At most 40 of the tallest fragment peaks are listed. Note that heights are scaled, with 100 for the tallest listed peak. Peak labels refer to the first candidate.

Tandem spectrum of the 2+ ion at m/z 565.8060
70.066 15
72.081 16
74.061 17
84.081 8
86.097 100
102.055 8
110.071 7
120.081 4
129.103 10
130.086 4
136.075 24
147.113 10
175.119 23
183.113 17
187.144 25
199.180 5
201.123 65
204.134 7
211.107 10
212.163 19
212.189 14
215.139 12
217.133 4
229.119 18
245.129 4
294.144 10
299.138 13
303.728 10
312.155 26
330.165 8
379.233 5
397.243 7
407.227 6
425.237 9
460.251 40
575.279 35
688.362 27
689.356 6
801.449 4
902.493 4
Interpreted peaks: y1 at 175.119 | y4 at 460.251 | y5 at 575.279 | y6 at 688.362 | y7 at 801.449 | y8 at 902.493 | b2 at 229.119 | b3 at 330.165 | b2-H2O at 211.107 | b3-H2O at 312.155 | b4-H2O at 425.237 | a1 at 102.055 | a2 at 201.123 | internal TL-CO at 187.144 | internal TL at 215.139 | imm. V at 72.081 | imm. T at 74.061 | imm. L/I at 86.097
What it could be:
  EVTLIDGLDR: 0.99
Modified residues: none
Formula: C48H83N13O18
Calculated monoisotopic mass: 1129.5979 Da
Intensity explained: 68%
Cleavages seen: 6 of 9
Order not fixed by the main ion series: E1-V2, G7-D9

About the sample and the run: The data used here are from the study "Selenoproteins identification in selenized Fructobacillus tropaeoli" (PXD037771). The biological material was derived from Fructobacillus tropaeoli. Sample conditions: strain: CRL 2034; material: cell-free extract; medium: MRSf; time: 24 h growth; extract: size-exclusion chromatography selenium peak fraction, trypsin digest. The proteins had been digested by trypsin. The instrument in this experiment was Q Exactive HF; ions were fragmented by HCD.